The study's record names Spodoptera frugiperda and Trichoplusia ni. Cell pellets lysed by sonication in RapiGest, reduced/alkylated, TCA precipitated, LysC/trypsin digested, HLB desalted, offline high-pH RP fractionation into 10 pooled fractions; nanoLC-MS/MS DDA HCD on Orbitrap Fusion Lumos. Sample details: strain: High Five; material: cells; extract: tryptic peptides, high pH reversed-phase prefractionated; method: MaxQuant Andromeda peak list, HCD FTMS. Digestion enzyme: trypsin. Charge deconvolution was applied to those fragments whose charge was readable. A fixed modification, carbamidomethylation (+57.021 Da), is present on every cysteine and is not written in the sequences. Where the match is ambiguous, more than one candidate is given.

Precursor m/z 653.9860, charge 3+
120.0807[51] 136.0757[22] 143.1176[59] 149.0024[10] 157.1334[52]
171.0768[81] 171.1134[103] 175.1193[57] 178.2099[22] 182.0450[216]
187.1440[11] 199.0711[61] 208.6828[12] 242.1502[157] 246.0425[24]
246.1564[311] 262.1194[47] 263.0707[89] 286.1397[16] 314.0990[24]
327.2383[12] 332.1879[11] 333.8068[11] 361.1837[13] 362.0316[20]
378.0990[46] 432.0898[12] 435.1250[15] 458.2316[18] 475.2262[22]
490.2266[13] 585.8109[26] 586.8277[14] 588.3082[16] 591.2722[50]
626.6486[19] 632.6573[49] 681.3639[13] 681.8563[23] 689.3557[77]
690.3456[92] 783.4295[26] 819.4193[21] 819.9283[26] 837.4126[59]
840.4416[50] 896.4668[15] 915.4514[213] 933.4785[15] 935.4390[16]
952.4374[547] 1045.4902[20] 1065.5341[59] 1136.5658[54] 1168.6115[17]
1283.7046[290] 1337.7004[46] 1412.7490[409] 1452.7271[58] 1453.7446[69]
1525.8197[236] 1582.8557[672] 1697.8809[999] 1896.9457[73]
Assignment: DM[Oxidation]DGLEIRVPETINDAR, 99%
Modifications: oxidation on M2; Calculated mass: 1958.9368 Da; Matched intensity: 65%; Bonds covered: 13 of 16; Taxon: Trichoplusia ni; Observed mass: 1958.936 Da; Order taken from the database: D1-M2, R8-V9, P10-E11
Peak assignments: int(GL-CO) 143.1176, int(GL) 171.1134, y1 175.1193, b2-CH4SO 199.0711, y2 246.1564, b2 263.0707, y5-NH3²⁺ 286.1397, b3-CH4SO 314.0990, y3 361.1837, b3 378.0990, b4 435.1250, y8²⁺ 458.2316, y4 475.2262, y10²⁺ 585.8109, y5 588.3082, p-CH4SO³⁺ 632.6573, y6 689.3557, y14-NH3²⁺ 783.4295, y15-H2O²⁺ 840.4416, y8 915.4514, b9 1045.4902, y11 1283.7046, y12 1412.7490, y13 1525.8197, y14 1582.8557, y15 1697.8809